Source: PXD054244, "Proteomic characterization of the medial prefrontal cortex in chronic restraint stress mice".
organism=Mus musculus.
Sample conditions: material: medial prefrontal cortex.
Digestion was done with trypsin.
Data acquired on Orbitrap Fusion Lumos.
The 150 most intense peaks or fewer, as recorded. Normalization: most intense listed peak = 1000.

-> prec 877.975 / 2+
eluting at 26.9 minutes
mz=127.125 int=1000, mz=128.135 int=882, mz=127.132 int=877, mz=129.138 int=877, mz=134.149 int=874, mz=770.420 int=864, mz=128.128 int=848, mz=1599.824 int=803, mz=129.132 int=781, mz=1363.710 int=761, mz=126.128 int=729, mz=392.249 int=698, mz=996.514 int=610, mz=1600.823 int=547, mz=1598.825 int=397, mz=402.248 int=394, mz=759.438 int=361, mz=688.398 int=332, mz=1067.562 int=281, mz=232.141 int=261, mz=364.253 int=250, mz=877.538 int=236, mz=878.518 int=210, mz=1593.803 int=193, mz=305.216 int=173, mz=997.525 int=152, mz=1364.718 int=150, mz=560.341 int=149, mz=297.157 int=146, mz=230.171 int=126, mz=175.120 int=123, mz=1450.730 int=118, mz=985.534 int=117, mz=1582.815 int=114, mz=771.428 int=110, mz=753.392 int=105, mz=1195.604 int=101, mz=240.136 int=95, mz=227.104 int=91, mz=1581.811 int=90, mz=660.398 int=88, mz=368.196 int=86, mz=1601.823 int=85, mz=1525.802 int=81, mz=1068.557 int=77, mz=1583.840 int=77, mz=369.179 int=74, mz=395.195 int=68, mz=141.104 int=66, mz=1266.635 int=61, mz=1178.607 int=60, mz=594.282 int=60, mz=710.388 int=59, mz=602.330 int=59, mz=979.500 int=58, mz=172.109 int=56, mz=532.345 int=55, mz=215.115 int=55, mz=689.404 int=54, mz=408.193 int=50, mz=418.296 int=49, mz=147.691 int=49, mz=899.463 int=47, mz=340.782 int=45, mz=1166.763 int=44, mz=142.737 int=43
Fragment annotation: 127.125 [tag reporter], 128.135 [tag reporter], 127.132 [tag reporter], 129.138 [tag reporter], 134.149 [tag reporter], 770.420 [y8], 128.128 [tag reporter], 129.132 [tag reporter], 1363.710 [y14], 126.128 [tag reporter], 392.249 [b1], 996.514 [y10], 402.248 [y4], 759.438 [b5], 688.398 [b4], 1067.562 [y11], 232.141 [y2], 364.253 [a1], 305.216 [tag ion], 997.525 [y10 iso1], 1364.718 [y14 iso1], 560.341 [b3], 297.157 [internal-PAQ], 175.120 [y1], 985.534 [b7], 771.428 [y8 iso1], 753.392 [y8-NH3], 1195.604 [y12], 240.136 [internal-PAA], 227.104 [internal-PE], 368.196 [internal-PAQA], 1068.557 [y11 iso1], 369.179 [internal-EPAA], 395.195 [internal-APEP], 602.330 [y6], 979.500 [y10-NH3], 532.345 [a3], 215.115 [y2-NH3], 689.404 [b4 iso1], 899.463 [y9]
Possible identities:
  (tmtpro)-SPAQAPEPAAEGLGR [0.99]
Elemental formula: C69[13C]7H124N20[15N]2O25 | Theoretical neutral mass: 1753.9284 Da | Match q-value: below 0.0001 | Source protein: Apical junction component 1 homolog (Ajm1, A2AJA9) | Residues: 593-607 | Organism: Mus musculus | Observed mass: 1753.935 Da